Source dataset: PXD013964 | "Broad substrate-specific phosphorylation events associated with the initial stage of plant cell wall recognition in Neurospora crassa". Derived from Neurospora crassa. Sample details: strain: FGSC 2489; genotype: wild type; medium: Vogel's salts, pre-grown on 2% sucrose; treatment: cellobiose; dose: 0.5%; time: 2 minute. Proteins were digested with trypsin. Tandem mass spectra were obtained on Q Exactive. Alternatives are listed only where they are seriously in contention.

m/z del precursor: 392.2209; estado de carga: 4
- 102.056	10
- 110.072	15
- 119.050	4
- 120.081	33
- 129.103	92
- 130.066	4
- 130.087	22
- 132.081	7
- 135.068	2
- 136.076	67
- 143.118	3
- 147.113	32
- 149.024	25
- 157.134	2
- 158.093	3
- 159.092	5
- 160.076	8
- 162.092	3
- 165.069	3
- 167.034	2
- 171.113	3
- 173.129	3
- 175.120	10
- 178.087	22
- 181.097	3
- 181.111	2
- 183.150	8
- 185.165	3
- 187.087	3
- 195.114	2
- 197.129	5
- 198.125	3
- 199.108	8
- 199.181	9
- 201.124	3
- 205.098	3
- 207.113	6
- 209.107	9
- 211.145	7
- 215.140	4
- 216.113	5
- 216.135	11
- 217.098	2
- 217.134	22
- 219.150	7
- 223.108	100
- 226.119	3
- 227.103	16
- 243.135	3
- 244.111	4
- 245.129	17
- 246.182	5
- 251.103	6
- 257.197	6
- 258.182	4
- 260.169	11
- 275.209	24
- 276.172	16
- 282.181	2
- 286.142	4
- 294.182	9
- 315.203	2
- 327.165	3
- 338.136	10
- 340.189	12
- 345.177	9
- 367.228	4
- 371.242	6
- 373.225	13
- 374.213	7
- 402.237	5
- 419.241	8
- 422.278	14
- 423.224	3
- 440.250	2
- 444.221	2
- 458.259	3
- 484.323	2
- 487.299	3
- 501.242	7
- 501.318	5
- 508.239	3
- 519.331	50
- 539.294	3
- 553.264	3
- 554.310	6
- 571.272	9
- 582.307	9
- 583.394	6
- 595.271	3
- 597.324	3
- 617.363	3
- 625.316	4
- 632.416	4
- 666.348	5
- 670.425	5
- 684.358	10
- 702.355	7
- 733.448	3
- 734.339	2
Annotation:
147.113	y1 +K
275.209	y2 +K
422.278	y3 +F
519.331	y4 +P
260.169	y4 2+
632.416	y5 +L
251.103	b2 +SY
338.136	b3 +S
595.271	b5 +KE
129.103	y1-H2O
130.087	y1-NH3
257.197	y2-H2O
258.182	y2-NH3
501.318	y4-H2O
223.108	a2
327.165	internal SKE-H2O
340.189	internal PEL
345.177	internal SKE
373.225	internal PFK
508.239	internal YSKE
102.056	immonium E
120.081	immonium F
136.076	immonium Y
Call: SYSKEPELLPFKK
Estimated confidence: confident, 99%
Mods: none | Elemental formula: C74H116N16O21 | Mass error: +2.8 ppm | From protein: 1-acyl-sn-glycerol-3-phosphate acyltransferase (NCU00168, Q7RXP0) | Residues: 187-199